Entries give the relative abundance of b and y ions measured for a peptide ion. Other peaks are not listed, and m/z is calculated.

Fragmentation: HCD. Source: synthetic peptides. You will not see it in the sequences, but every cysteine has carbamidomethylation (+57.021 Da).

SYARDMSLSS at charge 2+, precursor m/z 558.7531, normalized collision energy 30
```
	924.424	999 = b8
	193.082	969 = y2
	811.340	709 = b7
	106.050	290 = y1
	724.308	190 = b6
	866.404	180 = y8
	506.232	150 = b9²⁺
	1011.456	150 = b9
	251.103	100 = b2
	406.174	50 = b7²⁺
	478.241	50 = b4
	593.268	50 = b5
	306.166	30 = y3
	462.716	30 = b8²⁺
	795.367	30 = y7
	322.140	10 = b3
	362.658	10 = b6²⁺
```

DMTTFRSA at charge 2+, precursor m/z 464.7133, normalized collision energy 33
```
	682.352	999 = y6
	581.304	569 = y5
	480.257	410 = y4
	247.075	240 = b2
	333.188	100 = y3
	348.122	50 = b3
	177.087	40 = y2
	291.156	30 = y5²⁺
```

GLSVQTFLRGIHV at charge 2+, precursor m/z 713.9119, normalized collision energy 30
```
	1070.611	999 = y9
	255.145	909 = y2
	942.552	729 = y8
	1172.679	659 = b11
	655.372	470 = b12²⁺
	258.145	440 = b3
	628.859	390 = y11²⁺
	841.504	320 = y7
	171.113	290 = b2
	535.809	280 = y9²⁺
	425.251	200 = y4
	694.436	200 = y6
	585.343	190 = y10²⁺
	581.352	160 = y5
	1169.679	160 = y10
	1256.711	130 = y11
```